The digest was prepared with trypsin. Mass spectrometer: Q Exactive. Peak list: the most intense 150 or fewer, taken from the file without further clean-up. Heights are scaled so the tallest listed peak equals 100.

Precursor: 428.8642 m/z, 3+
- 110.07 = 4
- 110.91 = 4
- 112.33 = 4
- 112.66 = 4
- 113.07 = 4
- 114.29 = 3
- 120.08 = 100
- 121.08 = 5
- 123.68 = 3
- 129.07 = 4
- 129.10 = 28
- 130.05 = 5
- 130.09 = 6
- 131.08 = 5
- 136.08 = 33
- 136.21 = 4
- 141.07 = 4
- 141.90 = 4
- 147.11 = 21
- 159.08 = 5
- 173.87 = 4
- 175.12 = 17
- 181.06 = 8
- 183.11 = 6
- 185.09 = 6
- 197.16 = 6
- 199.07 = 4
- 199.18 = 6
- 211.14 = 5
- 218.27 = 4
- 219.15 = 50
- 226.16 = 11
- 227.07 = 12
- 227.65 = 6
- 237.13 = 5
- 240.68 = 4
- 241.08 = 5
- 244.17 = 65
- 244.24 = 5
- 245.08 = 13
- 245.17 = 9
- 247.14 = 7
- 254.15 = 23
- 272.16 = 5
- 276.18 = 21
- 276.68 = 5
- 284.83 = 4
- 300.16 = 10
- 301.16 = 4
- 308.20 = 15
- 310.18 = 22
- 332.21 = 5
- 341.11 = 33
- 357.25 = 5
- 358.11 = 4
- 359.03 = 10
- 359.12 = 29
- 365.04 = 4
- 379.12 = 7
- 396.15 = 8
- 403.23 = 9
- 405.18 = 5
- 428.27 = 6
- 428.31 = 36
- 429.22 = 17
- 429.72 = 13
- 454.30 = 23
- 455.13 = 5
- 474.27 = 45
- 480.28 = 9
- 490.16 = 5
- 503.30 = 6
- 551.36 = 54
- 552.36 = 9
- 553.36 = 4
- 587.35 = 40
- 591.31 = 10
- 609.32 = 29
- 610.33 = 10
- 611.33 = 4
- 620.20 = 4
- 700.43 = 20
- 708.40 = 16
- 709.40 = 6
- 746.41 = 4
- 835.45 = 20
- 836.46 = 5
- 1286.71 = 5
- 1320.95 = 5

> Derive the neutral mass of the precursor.
Result 1283.571 Da; calc: (m/z − 1.00728) × 3.

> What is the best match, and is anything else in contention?
EDNMEDPPLPK [secure, 99%]

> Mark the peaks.
244.17 (y2) | 551.36 (y5) | 341.11 (b3-H2O) | 359.12 (b3) | 129.10 (y1-H2O) | 454.30 (y4) | 147.11 (y1) | 276.18 (y5 2+) | 308.20 (internal PPL) | 245.08 (b2) | 227.07 (b2-H2O) | 226.16 (y2-H2O) | 552.36 (y5 M+1) | 245.17 (y2 M+1) | 130.09 (y1-NH3) | 227.65 (y4 2+) | 276.68 (y5 2+ M+1) | 357.25 (y3) | 490.16 (b4) | 553.36 (y5 M+2)

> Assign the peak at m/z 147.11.
m/z 147.11 corresponds to y1, i.e. the last residue (K), charge 1+.

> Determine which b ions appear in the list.
b2, b3 and b4.